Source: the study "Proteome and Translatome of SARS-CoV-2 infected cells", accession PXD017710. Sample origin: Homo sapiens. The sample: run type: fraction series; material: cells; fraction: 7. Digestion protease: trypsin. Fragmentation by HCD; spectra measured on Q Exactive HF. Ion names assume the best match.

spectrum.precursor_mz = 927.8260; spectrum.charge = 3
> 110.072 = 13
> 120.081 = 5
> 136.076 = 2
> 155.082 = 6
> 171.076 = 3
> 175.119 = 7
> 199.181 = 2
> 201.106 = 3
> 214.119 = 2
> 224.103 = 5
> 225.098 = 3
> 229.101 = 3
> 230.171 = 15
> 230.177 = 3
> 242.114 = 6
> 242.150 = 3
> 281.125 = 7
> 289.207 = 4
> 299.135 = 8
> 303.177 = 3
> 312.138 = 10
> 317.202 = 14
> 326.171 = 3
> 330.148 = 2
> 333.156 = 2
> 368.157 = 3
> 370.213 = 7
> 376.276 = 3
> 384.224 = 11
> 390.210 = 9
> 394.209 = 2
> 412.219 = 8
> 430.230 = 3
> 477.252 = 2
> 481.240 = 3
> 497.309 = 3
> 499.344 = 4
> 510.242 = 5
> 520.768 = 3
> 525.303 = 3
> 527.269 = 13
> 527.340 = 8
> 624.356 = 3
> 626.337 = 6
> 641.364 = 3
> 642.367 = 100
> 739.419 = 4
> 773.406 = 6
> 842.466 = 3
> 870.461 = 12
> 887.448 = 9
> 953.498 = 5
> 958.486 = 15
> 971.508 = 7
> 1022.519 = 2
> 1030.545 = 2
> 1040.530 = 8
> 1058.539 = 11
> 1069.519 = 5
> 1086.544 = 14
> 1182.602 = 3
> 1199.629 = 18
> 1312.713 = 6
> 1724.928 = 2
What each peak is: 175.119 (y1); 303.177 (y2); 390.210 (y3); 527.269 (y4); 626.337 (y5); 773.406 (y6); 887.448 (y7); 958.486 (y8); 1086.544 (y9); 1199.629 (y10); 1312.713 (y11); 317.202 (b1); 527.340 (b3); 642.367 (b4); 739.419 (b5); 870.461 (b6); 971.508 (b7); 1058.539 (b8); 510.242 (y4-NH3); 1069.519 (y9-NH3); 1182.602 (y10-NH3); 624.356 (b4-H2O); 953.498 (b7-H2O); 1040.530 (b8-H2O); 289.207 (a1); 499.344 (a3); 842.466 (a6); 1030.545 (a8); 155.082 (int PG); 201.106 (int PM-CO); 224.103 (int SPG-H2O); 225.098 (int HS); 229.101 (int PM); 242.114 (int SPG); 242.150 (int LQ); 299.135 (int PGSG); 312.138 (int PMT-H2O); 326.171 (int PLD); 330.148 (int PMT); 333.156 (int ANF); 412.219 (int PGSGL); 525.303 (int PGSGLI); 110.072 (imm(H)); 120.081 (imm(F)); 230.171 (tag ion)
Candidate: (tmt)-SPLDPMTSPGSGLILQANFVHSQR (confidence 0.99)
Modifications: a TMT 6/10/11-plex tag on the N-terminus; Elemental formula: C119[13C]4H198N33[15N]O37S; Calculated mass: 2780.4482 Da; Precursor error: +2.8 ppm; Share of listed intensity explained: 85%; Cleavages seen: 18 of 23; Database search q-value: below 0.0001; Neutral mass: 2780.456 Da; Order taken from the database: P2-L3, P9-L13